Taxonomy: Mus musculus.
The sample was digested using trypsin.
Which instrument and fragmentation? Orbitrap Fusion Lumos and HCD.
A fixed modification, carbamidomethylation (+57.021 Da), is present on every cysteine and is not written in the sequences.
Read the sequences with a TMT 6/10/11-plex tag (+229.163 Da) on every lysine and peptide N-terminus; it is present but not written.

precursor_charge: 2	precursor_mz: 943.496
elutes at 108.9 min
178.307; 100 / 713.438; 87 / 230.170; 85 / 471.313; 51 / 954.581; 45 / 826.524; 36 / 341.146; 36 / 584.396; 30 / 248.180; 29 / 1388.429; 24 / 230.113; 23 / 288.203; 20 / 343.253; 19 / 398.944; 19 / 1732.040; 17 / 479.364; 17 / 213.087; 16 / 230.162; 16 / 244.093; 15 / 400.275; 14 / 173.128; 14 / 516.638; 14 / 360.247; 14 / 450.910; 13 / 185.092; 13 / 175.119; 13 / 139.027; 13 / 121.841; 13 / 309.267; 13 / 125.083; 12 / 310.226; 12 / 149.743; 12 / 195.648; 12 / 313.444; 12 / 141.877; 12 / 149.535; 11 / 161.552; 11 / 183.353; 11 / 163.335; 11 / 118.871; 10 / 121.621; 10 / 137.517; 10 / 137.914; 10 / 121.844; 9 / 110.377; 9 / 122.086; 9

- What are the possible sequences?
  IGAIEIQPDQMQTVN
Match probability: 99%
Alternative assignments: none in contention

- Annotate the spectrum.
  230.170 [cleaved tag] | 341.146 [int QPD] | 343.253 [b1] | 400.275 [b2] | 471.313 [b3] | 584.396 [b4] | 713.438 [b5] | 826.524 [b6] | 954.581 [b7]

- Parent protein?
  Solute carrier family 15 member 1 (Slc15a1, Q9JIP7), residues 315 to 329; the same sequence is also encoded elsewhere (other genes: 1).

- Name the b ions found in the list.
  b1, b2, b3, b4, b5, b6 and b7.